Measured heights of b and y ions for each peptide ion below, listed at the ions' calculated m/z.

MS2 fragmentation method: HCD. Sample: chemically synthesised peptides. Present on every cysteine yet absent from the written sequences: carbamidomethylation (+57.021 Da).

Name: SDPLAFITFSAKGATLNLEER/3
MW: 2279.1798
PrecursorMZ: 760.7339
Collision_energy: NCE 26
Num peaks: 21
175.119 5 y1
203.066 12 b2
300.119 10 b3
304.162 4 y2
413.203 8 b4
433.204 3 y3
484.240 17 b5
565.812 4 y10^2
631.309 8 b6
644.846 8 y12^2
718.381 10 y13^2
754.393 6 b15^2
768.904 33 y14^2
825.446 36 y15^2
874.463 7 y7
898.981 75 y16^2
934.499 100 y17^2
945.500 5 y8
991.041 19 y18^2
1002.521 11 y9
1039.568 45 y19^2

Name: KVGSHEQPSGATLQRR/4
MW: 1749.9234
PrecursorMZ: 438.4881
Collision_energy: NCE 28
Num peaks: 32
175.119 2 y1
228.171 1 b2
255.145 4 b5^2
286.685 1 y4^2
319.666 9 b6^2
329.189 17 y9^3
337.209 1 y5^2
371.876 1 y10^3
372.224 1 b4
372.727 1 y6^2
383.696 21 b7^2
401.238 4 y7^2
414.890 1 y11^3
432.222 1 b8^2
444.754 11 y8^2
459.279 1 y3
460.576 9 y12^3
474.244 1 b14^3
489.587 5 y13^3
493.281 100 y9^2
508.594 53 y14^3
526.278 1 b15^3
539.767 1 b11^2
541.617 70 y15^3
557.310 15 y10^2
590.291 1 b12^2
621.831 8 y11^2
638.326 4 b6
690.361 1 y12^2
733.877 1 y13^2
762.387 1 y14^2
766.384 2 b7

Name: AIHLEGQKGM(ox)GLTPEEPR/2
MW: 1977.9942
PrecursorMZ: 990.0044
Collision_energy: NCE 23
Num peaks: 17
272.172 77 y2
322.187 28 b3
401.214 34 y3
435.271 27 b4
564.314 21 b5
627.310 100 y5
728.357 23 y6
749.394 23 b7
877.489 29 b8
897.944 57 y16^2
898.463 66 y8
1102.520 26 y10
1251.651 13 b12
1352.699 55 b13
1415.695 34 y13
1544.737 23 y14
1707.837 30 b16

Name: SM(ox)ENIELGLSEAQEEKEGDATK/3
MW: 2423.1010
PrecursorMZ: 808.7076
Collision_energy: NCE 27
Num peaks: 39
147.113 4 y1
235.075 43 b2
248.160 5 y2
319.198 11 y3
364.117 16 b3
374.695 1 y7^2
434.225 1 y4
478.160 19 b4
491.246 5 y5
503.738 1 y9^2
567.767 1 y10^2
591.244 23 b5
603.286 5 y11^2
620.289 5 y6
667.807 3 y12^2
711.323 17 y13^2
720.287 6 b6
748.384 5 y7
767.865 9 y14^2
796.376 72 y15^2
833.371 4 b7
852.918 49 y16^2
877.426 4 y8
890.392 2 b8
917.439 100 y17^2
973.981 32 y18^2
1003.477 1 b9
1006.469 5 y9
1031.003 30 y19^2
1053.463 1 b19^2
1090.509 1 b10
1095.524 63 y20^2
1134.527 4 y10
1205.564 6 y11
1334.607 2 y12
1421.639 5 y13
1534.723 1 y14
1591.745 4 y15
1704.829 1 y16